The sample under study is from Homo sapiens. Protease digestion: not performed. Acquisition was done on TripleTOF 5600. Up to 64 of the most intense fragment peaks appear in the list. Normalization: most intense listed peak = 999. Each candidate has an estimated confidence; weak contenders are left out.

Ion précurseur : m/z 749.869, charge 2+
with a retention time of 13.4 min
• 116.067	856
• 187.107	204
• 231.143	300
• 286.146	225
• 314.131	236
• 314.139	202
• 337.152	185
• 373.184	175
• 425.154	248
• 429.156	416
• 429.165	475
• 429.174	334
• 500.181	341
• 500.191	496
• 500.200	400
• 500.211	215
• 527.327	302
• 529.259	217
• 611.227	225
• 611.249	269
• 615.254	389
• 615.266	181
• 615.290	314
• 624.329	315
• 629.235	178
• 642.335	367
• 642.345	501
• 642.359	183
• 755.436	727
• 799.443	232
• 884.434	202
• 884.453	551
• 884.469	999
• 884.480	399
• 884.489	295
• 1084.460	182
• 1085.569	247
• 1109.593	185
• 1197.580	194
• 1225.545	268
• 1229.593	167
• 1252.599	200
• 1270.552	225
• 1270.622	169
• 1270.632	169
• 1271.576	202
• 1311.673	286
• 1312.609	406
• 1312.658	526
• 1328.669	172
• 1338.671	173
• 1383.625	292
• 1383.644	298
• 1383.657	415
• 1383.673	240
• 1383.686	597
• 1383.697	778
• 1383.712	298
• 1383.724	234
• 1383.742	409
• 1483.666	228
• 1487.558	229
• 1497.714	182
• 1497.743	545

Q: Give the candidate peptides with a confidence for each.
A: IDKEGVIEPDTDAP
ID confidence: 99%

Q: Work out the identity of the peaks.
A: 116.067 (y1), 187.107 (y2), 314.131 (internal PDT), 429.156 (internal PDTD), 500.200 (y5-H2O), 615.266 (y6), 624.329 (b6-H2O), 642.345 (b6), 755.436 (b7), 884.469 (b8), 1197.580 (b11), 1252.599 (y12-H2O), 1270.622 (y12), 1312.609 (b12), 1383.657 (b13)